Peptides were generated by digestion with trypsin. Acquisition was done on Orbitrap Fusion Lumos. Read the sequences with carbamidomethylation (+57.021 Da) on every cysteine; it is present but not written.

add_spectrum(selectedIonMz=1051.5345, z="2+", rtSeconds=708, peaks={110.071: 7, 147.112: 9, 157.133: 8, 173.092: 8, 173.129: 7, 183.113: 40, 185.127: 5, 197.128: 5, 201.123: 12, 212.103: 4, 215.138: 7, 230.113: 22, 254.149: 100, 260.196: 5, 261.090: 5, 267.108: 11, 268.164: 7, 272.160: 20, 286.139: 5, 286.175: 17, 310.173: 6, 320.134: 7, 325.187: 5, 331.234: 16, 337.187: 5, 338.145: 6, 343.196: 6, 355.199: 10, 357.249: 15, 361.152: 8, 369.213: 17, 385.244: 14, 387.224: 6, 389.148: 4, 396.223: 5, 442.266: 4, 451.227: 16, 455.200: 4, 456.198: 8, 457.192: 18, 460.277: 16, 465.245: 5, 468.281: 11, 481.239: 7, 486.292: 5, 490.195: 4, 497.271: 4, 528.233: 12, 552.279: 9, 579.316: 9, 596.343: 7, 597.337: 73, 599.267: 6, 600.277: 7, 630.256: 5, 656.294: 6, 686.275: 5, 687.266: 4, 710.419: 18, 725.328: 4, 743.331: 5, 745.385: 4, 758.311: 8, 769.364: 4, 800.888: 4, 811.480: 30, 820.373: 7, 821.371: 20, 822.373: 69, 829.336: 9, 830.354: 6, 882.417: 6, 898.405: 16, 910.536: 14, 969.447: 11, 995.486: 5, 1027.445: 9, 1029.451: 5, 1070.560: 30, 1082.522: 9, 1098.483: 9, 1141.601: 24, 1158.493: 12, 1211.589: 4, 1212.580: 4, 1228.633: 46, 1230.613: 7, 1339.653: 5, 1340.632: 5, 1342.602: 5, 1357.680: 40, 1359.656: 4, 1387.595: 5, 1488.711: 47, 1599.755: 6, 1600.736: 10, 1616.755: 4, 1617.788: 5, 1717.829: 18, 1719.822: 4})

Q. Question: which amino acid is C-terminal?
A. K (lysine).

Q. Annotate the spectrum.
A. 147.11 [y1 +K], 260.20 [y2 +L], 331.23 [y3 +A], 460.28 [y4 +E], 597.34 [y5 +H], 710.42 [y6 +I], 910.54 [y8 +VT], 1070.56 [y9 +C], 1141.60 [y10 +A], 1228.63 [y11 +S], 1357.68 [y12 +E], 1488.71 [y13 +M], 1616.76 [y14 +Q], 1717.83 [y15 +T], 201.12 [b2 +VT], 272.16 [b3 +A], 385.24 [b4 +L], 486.29 [b5 +T], 745.39 [b7 +QM], 442.27 [y4-H2O], 579.32 [y5-H2O], 1211.59 [y11-NH3], 1339.65 [y12-H2O], 1340.63 [y12-NH3], 1599.76 [y14-NH3], 183.11 [b2-H2O], 254.15 [b3-H2O], 468.28 [b5-H2O], 596.34 [b6-H2O], 173.13 [a2], 357.25 [a4], 157.13 [internal AL-CO], 173.09 [internal TA], 185.13 [internal AL], 197.13 [internal LT-H2O], 212.10 [internal TQ-H2O], 215.14 [internal LT], 230.11 [internal TQ], 261.09 [internal ME], 267.11 [internal HE], 268.16 [internal TAL-H2O], 286.18 [internal TAL], 320.13 [internal HEA-H2O], 325.19 [internal LTQ-H2O], 338.15 [internal HEA], 343.20 [internal LTQ], 361.15 [internal TQM], 387.22 [internal TALT], 389.15 [internal QME], 451.23 [internal IHEA], 481.24 [internal TIHE], 490.20 [internal TQME], 110.07 [immonium H]

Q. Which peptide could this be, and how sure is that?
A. VTALTQMESACVTIHEALK (0.99)

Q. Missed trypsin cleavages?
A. Missed sites: 0.